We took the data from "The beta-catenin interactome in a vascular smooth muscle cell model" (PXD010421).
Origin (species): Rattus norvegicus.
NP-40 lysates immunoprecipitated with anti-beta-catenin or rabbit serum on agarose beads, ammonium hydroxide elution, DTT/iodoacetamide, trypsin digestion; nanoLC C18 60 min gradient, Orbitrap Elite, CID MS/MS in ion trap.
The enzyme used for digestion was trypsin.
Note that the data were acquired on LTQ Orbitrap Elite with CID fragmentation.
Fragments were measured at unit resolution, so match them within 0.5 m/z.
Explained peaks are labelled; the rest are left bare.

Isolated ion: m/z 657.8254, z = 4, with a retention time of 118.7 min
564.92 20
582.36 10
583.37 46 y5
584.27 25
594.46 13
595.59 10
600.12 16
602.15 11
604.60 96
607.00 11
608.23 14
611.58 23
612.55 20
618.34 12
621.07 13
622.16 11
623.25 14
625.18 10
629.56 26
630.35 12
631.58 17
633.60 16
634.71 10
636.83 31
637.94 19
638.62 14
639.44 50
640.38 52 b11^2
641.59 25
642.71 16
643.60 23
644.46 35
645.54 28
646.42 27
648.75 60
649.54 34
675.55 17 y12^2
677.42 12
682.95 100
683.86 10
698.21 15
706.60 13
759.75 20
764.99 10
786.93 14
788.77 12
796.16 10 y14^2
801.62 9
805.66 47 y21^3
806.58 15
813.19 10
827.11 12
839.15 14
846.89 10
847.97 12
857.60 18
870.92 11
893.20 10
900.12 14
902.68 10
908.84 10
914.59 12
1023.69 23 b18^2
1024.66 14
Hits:
* ITHEVDELTQIIADVSQDPTLPR and a calcium ion in place of two protons (+37.947 Da), position not fixed by the fragments, 25%